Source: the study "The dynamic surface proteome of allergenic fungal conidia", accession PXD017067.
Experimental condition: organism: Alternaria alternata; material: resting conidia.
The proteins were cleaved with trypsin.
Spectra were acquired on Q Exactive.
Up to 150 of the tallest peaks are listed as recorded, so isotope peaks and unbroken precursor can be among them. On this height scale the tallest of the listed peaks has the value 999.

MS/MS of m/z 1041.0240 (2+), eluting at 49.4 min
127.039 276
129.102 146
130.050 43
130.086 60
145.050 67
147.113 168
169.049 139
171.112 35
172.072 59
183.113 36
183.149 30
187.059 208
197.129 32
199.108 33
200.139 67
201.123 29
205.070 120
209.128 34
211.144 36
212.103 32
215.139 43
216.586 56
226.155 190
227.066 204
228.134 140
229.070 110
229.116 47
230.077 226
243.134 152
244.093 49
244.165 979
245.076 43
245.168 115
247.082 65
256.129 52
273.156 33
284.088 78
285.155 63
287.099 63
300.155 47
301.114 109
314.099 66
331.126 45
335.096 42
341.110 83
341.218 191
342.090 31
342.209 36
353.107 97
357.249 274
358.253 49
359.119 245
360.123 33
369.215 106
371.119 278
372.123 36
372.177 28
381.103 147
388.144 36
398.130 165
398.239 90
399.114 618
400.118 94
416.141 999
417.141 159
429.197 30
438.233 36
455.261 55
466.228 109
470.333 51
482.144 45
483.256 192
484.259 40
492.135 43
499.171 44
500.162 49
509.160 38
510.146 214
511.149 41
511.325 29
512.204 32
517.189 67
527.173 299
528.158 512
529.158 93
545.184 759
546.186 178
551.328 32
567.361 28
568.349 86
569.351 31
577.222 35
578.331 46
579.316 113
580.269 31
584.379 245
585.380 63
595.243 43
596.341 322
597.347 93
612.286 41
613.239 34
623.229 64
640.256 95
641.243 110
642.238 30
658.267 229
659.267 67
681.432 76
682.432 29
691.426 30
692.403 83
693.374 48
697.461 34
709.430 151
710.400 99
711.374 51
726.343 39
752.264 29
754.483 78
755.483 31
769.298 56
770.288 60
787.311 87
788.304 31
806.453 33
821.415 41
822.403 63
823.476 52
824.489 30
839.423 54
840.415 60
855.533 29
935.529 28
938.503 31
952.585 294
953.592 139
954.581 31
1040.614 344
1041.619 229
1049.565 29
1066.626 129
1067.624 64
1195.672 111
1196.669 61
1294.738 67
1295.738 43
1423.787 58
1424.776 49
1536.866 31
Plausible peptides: {"[Acetyl]-SDNGEIEVENPTGINILPK": "99%"}
Mods: acetylation on the N-terminus | Precursor mass error: +0.5 ppm | Precursor neutral mass: 2080.033 Da | Stretches of unproven order: none
Peak labels: 147.113 is y1, 244.165 is y2, 357.249 is y3, 470.333 is y4, 584.379 is y5, 697.461 is y6, 754.483 is y7, 855.533 is y8, 952.585 is y9, 1066.626 is y10, 1195.672 is y11, 1294.738 is y12, 1423.787 is y13, 1536.866 is y14, 130.050 is b1, 245.076 is b2, 359.119 is b3, 416.141 is b4, 545.184 is b5, 658.267 is b6, 787.311 is b7, 129.102 is y1-H2O, 130.086 is y1-NH3, 226.155 is y2-H2O, 227.066 is b2-H2O, 341.110 is b3-H2O, 342.090 is b3-NH3, 398.130 is b4-H2O, 399.114 is b4-NH3, 527.173 is b5-H2O, 528.158 is b5-NH3, 640.256 is b6-H2O, 641.243 is b6-NH3, 769.298 is b7-H2O, 770.288 is b7-NH3, 331.126 is a3, 388.144 is a4, 517.189 is a5, 171.112 is int. GI, 172.072 is int. NG, 183.149 is int. LP-CO, 199.108 is int. PT, 200.139 is int. IN-CO, 211.144 is int. LP, 212.103 is int. NP, 215.139 is int. EI-CO, 228.134 is int. IN, 230.077 is int. DN, 243.134 is int. EI, 244.093 is int. EN, 256.129 is int. PTG, 285.155 is int. GIN, 287.099 is int. DNG, 300.155 is int. GEI, 301.114 is int. NGE, 341.218 is int. INI, 369.215 is int. PTGI, 372.177 is int. EIE, 398.239 is int. GINI, 429.197 is int. GEIE, 483.256 is int. PTGIN, 596.341 is int. PTGINI, 245.168 is y2 isotope, 358.253 is y3 isotope, 360.123 is b3 isotope, 400.118 is b4-NH3 isotope, 417.141 is b4 isotope, 484.259 is int. PTGIN isotope, 529.158 is b5-NH3 isotope, 546.186 is b5 isotope, 585.380 is y5 isotope, 597.347 is int. PTGINI isotope, 659.267 is b6 isotope, 755.483 is y7 isotope, 953.592 is y9 isotope, 1067.624 is y10 isotope, 1196.669 is y11 isotope, 1295.738 is y12 isotope